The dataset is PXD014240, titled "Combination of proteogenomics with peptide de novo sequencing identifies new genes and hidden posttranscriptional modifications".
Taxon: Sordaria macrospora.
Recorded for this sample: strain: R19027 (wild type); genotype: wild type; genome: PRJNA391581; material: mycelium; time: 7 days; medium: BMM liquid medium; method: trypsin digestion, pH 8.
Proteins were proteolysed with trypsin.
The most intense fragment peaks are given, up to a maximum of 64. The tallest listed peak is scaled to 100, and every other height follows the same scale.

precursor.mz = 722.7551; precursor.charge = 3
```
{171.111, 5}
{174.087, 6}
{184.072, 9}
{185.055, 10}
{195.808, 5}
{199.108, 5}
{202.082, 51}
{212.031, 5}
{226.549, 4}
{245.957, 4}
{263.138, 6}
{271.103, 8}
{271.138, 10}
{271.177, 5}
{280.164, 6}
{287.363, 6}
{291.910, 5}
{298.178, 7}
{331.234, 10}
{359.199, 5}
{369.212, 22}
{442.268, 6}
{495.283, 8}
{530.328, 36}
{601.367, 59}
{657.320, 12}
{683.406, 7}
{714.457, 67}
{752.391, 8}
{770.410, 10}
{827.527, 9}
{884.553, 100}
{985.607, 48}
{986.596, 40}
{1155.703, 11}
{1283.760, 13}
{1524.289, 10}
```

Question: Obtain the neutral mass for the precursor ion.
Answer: 2165.243 Da, where the mass equals 3 times (m/z − 1.00728).

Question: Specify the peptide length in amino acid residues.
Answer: Residues: 23.

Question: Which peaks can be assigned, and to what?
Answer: 331.234 (y3 +ALK), 530.328 (y5 +AQ), 601.367 (y6 +A), 714.457 (y7 +L), 827.527 (y8 +L), 884.553 (y9 +G), 985.607 (y10 +T), 1155.703 (y12 +GL), 1283.760 (y14 +GA), 202.082 (b2 +NS), 657.320 (b7), 770.410 (b8 +I), 442.268 (y4-NH3), 184.072 (b2-H2O), 185.055 (b2-NH3), 271.103 (b3-H2O), 752.391 (b8-H2O), 174.087 (a2), 199.108 (internal-PT), 271.138 (internal-AAQ), 280.164 (internal-PTV-H2O), 298.178 (internal-PTV), 369.212 (internal-PTVA)

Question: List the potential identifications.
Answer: NSSPTVAIIGAGLTGLLAAQALK
Assignment confidence: 0.99

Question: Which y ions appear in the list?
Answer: y3, y5, y6, y7, y8, y9, y10, y12 and y14.